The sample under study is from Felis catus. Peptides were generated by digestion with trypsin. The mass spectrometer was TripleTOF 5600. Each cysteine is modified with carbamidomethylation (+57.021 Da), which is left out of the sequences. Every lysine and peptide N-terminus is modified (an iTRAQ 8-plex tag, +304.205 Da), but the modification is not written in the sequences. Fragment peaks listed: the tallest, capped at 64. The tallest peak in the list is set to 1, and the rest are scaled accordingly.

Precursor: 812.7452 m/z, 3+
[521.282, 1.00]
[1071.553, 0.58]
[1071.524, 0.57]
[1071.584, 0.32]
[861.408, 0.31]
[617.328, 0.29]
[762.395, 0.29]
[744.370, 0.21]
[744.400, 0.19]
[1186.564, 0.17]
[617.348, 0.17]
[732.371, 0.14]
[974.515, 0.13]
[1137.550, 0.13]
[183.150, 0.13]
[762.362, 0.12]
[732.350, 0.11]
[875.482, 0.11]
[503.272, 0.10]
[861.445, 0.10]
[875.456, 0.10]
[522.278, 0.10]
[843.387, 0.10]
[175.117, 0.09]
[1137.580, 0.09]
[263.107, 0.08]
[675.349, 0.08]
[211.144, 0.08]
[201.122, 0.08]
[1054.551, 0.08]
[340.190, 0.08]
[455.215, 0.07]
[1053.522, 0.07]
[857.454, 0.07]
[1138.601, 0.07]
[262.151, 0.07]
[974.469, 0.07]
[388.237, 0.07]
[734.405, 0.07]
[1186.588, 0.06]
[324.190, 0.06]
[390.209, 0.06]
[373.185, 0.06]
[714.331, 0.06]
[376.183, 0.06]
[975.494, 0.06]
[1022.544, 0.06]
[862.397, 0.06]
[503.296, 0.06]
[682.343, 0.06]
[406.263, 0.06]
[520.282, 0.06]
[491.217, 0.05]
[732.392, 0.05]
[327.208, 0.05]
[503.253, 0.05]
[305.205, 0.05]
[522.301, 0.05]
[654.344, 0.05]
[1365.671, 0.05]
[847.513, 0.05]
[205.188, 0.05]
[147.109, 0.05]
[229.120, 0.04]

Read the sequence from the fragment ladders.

With m/z 812.7452 and charge 3+, the precursor has a neutral mass of 2435.214 Da.

y ladder, starting at 19.018 for water plus a proton, read from the C-terminus:
y1 175.117: +156.099 = R
y2 262.151: +87.034 = S
y3 390.209: +128.058 = Q
y4 503.296: +113.087 = L/I
y5 617.328: +114.032 = N
y6 732.371: +115.043 = D
y7 861.408: +129.037 = E
y9 1071.553: +210.145 = a mass that would fit L/I + P
y10 1186.564: +115.011 = D
The last y ion falls 1249.66 short of MH+, which corresponds to an open gap

b ladder, read from the N-terminal end, beginning with a proton (1.007):
b1 406.263: +405.256 = T with the terminal +304.21
b2 521.282: +115.019 = D
b4 675.349: +154.067 = a mass that would fit G + P
b5 762.395: +87.046 = S
b6 875.482: +113.087 = L/I
b7 1022.544: +147.062 = F
b8 1137.580: +115.036 = D
b10 1365.671: +228.091 = a mass that would fit M + P, or N + N

The complement of y 1186.564 lies 113.08 from b 1137.580: L/I

Result: TD[gap 154.067]SLFDLD[gap 210.145]EDNLQSR, incomplete where a mass is shown. Leu and Ile weigh the same, so both are written L.

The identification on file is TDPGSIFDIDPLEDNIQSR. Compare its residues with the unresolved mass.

154.067 Da is PG, whose residues add up to 154.074.
210.145 Da is PL, whose residues add up to 210.137.
Calculated mass 2435.212 Da; observed 2435.214 Da.

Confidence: near certain, 99%
Peak assignments: y1 (175.12), internal-PL-CO (183.15), internal-SI (201.12), internal-PL (211.14), internal-DI (229.12), y2 (262.15), y3-NH3 (373.19), y3 (390.21), b1 (406.26), internal-DPLE (455.22), internal-FDID (491.22), b2-H2O (503.27), y4 (503.30), b2 (521.28), y5 (617.33), b4 (675.35), internal-PLEDNI (682.34), y6 (732.37), a5 (734.41), b5-H2O (744.37), b5 (762.40), y7-H2O (843.39), b6-H2O (857.45), y7 (861.41), b6 (875.48), b7 (1022.54), y9-H2O (1053.52), y9 (1071.55), b8 (1137.58), y10 (1186.56), b10 (1365.67)